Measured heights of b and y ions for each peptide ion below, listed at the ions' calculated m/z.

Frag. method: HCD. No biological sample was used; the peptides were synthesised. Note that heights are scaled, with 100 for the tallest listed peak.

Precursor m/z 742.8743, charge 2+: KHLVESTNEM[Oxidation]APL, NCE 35
229.15 : 100 <y2>
266.16 : 5 <b2>
300.19 : 7 <y3>
379.25 : 5 <b3>
455.24 : 2 <b8^2>
478.31 : 6 <b4>
519.76 : 8 <b9^2>
593.28 : 4 <b10^2>
607.36 : 5 <b5>
694.39 : 2 <b6>
795.44 : 2 <b7>
909.48 : 4 <b8>
1038.52 : 7 <b9>
1185.56 : 4 <b10>
1256.59 : 6 <b11>

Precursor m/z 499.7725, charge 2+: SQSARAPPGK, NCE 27
147.11 : 25 <y1>
216.10 : 45 <b2>
301.16 : 6 <b6^2>
301.19 : 24 <y3>
303.13 : 4 <b3>
349.68 : 17 <b7^2>
392.23 : 12 <y8^2>
398.24 : 30 <y4>
456.26 : 18 <y9^2>
469.28 : 6 <y5>
530.27 : 17 <b5>
601.31 : 48 <b6>
625.38 : 7 <y6>
696.42 : 12 <y7>
698.36 : 18 <b7>
783.45 : 100 <y8>
852.43 : 32 <b9>

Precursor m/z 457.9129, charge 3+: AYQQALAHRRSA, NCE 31
235.11 : 6 <b2>
313.68 : 1 <y5^2>
349.20 : 4 <y6^2>
363.17 : 2 <b3>
405.74 : 5 <y7^2>
441.26 : 14 <y8^2>
505.29 : 40 <y9^2>
569.32 : 100 <y10^2>
650.85 : 12 <y11^2>

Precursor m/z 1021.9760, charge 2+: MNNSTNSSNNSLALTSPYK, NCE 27
147.11 : 8 <y1>
246.09 : 49 <b2>
310.18 : 8 <y2>
360.13 : 33 <b3>
407.23 : 100 <y3>
447.17 : 26 <b4>
494.26 : 99 <y4>
548.21 : 8 <b5>
595.31 : 90 <y5>
662.26 : 11 <b6>
708.39 : 75 <y6>
748.37 : 2 <y14^2>
749.29 : 10 <b7>
779.43 : 76 <y7>
798.90 : 6 <y15^2>
836.32 : 3 <b8>
842.41 : 6 <y16^2>
892.51 : 28 <y8>
899.43 : 14 <y17^2>
950.36 : 4 <b9>
956.46 : 6 <y18^2>
979.55 : 37 <y9>
1064.41 : 5 <b10>
1093.59 : 39 <y10>
1151.44 : 4 <b11>
1207.63 : 46 <y11>
1264.52 : 4 <b12>
1294.66 : 87 <y12>
1335.56 : 6 <b13>
1381.70 : 86 <y13>
1448.64 : 7 <b14>
1495.74 : 81 <y14>
1549.69 : 4 <b15>
1596.79 : 51 <y15>
1636.72 : 3 <b16>
1683.82 : 28 <y16>
1797.86 : 7 <y17>

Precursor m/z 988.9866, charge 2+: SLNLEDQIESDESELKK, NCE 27
147.11 : 11 <y1>
201.12 : 16 <b2>
275.21 : 16 <y2>
315.17 : 74 <b3>
388.29 : 16 <y3>
428.25 : 32 <b4>
517.33 : 5 <y4>
557.29 : 16 <b5>
604.37 : 16 <y5>
653.33 : 5 <y11^2>
672.32 : 16 <b6>
710.84 : 5 <y12^2>
733.41 : 26 <y6>
775.37 : 16 <y13^2>
800.38 : 16 <b7>
831.91 : 32 <y14^2>
848.44 : 16 <y7>
888.93 : 84 <y15^2>
913.46 : 21 <b8>
935.47 : 47 <y8>
945.47 : 5 <y16^2>
1042.51 : 11 <b9>
1064.51 : 100 <y9>
1177.59 : 47 <y10>
1305.65 : 32 <y11>
1420.68 : 68 <y12>
1549.72 : 53 <y13>

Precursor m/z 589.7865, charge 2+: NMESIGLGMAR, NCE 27
175.12 : 4 <y1>
246.09 : 49 <b2>
246.16 : 4 <y2>
375.13 : 28 <b3>
377.20 : 4 <y3>
434.22 : 33 <y4>
462.17 : 11 <b4>
532.77 : 3 <y10^2>
547.30 : 12 <y5>
575.25 : 2 <b5>
604.32 : 100 <y6>
632.27 : 2 <b6>
717.41 : 29 <y7>
804.44 : 80 <y8>
933.48 : 92 <y9>

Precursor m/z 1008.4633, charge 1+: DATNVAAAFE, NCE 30
288.12 : 21 <b3>
295.13 : 30 <y2>
402.16 : 39 <b4>
501.23 : 100 <b5>
572.27 : 50 <b6>
643.30 : 64 <b7>
714.34 : 43 <b8>
861.41 : 13 <b9>

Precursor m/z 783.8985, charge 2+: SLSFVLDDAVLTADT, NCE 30
120.07 : 46 <y1>
201.12 : 84 <b2>
235.09 : 100 <y2>
288.16 : 54 <b3>
306.13 : 17 <y3>
407.18 : 33 <y4>
435.22 : 26 <b4>
520.26 : 39 <y5>
534.29 : 44 <b5>
619.33 : 7 <y6>
647.38 : 10 <b6>
762.40 : 7 <b7>
877.43 : 13 <b8>
948.47 : 37 <b9>
1033.50 : 4 <y10>
1047.54 : 21 <b10>
1160.62 : 3 <b11>
1261.67 : 4 <b12>

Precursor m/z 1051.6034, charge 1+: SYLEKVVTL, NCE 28
251.10 : 10 <b2>
364.19 : 15 <b3>
493.23 : 29 <b4>
559.38 : 10 <y5>
621.32 : 19 <b5>
688.42 : 7 <y6>
720.39 : 100 <b6>
819.46 : 77 <b7>
920.51 : 24 <b8>

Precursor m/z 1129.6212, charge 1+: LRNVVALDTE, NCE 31
270.19 : 5 <b2>
384.24 : 6 <b3>
483.30 : 4 <b4>
653.41 : 3 <b6>
766.49 : 6 <b7>
881.52 : 100 <b8>
982.57 : 5 <b9>

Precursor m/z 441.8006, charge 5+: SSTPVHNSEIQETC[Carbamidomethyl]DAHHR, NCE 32
175.07 : 18 <b2>
175.12 : 86 <y1>
225.12 : 17 <y3^2>
260.64 : 24 <y4^2>
276.12 : 3 <b3>
312.18 : 100 <y2>
318.15 : 13 <y5^2>
398.17 : 46 <y6^2>
448.69 : 62 <y7^2>
513.21 : 22 <y8^2>
520.27 : 60 <y4>
577.24 : 7 <y9^2>
609.30 : 4 <b6>
635.30 : 48 <y5>
795.33 : 30 <y6>
810.37 : 7 <b8>
896.38 : 9 <y7>
939.42 : 34 <b9>

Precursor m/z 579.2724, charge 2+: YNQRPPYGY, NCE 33
182.08 : 68 <y1>
239.10 : 55 <y2>
278.11 : 27 <b2>
281.64 : 3 <b4^2>
330.17 : 19 <b5^2>
378.69 : 5 <b6^2>
402.17 : 4 <y3>
406.17 : 6 <b3>
460.22 : 3 <b7^2>
488.74 : 4 <b8^2>
499.22 : 17 <y4>
562.27 : 48 <b4>
596.27 : 98 <y5>
659.33 : 7 <b5>
752.37 : 59 <y6>
756.38 : 10 <b6>
880.43 : 100 <y7>
919.44 : 26 <b7>
976.46 : 20 <b8>
994.47 : 80 <y8>

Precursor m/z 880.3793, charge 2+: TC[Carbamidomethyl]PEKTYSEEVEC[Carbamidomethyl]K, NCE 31
147.11 : 4 <y1>
262.09 : 23 <b2>
307.14 : 19 <y2>
436.19 : 8 <y3>
488.18 : 1 <b4>
535.25 : 6 <y4>
636.79 : 6 <y10^2>
664.30 : 4 <y5>
701.31 : 1 <y11^2>
717.32 : 3 <b6>
749.84 : 51 <y12^2>
793.34 : 3 <y6>
829.86 : 4 <y13^2>
880.39 : 100 <b7>
1043.44 : 8 <y8>
1144.48 : 15 <y9>
1272.58 : 7 <y10>
1453.62 : 2 <b12>
1498.67 : 17 <y12>

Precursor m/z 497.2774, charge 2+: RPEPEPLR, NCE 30
175.12 : 100 <y1>
254.16 : 25 <b2>
383.20 : 50 <b3>
385.26 : 75 <y3>
609.30 : 100 <b5>
611.35 : 75 <y5>
819.44 : 50 <b7>
837.45 : 75 <y7>